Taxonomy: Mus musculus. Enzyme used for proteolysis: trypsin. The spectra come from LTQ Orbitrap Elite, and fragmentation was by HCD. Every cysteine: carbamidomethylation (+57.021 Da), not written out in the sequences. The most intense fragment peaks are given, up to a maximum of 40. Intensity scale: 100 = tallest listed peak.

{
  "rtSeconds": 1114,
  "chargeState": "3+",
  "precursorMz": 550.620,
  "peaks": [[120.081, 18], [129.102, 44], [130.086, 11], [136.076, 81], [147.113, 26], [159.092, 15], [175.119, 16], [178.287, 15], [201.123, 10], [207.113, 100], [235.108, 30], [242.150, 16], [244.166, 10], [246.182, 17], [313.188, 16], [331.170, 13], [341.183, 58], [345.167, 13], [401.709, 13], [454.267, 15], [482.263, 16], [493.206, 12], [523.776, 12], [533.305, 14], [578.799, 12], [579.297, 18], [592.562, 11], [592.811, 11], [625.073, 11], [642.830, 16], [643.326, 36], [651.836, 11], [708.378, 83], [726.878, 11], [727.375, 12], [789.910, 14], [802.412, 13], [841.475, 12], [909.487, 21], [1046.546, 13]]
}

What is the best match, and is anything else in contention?
AYLQQHGYGSWIVK (0.99)

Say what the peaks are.
129.102 y1-H2O | 130.086 y1-NH3 | 136.076 imm(Y) | 147.113 y1 | 159.092 imm(W) | 207.113 a2 | 235.108 b2 | 242.150 internal LQ | 246.182 y2 | 523.776 y9 2+ | 578.799 y10-H2O 2+ | 579.297 y10-NH3 2+ | 642.830 y11-H2O 2+ | 643.326 y11-NH3 2+ | 651.836 y11 2+ | 708.378 y12 2+ | 789.910 y13 2+ | 909.487 y8 | 1046.546 y9

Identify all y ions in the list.
y1, y2, y8, y9, y11, y12 and y13.

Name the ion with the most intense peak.
The signal at m/z 207.113 is annotated a2: the first 2 residues (AY), charge 1+, minus CO.

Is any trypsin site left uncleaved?
Missed cleavages: none.

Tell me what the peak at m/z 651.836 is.
The ion observed at m/z 651.836 is y11 2+. It represents the last 11 residues (QQHGYGSWIVK), charge 2+.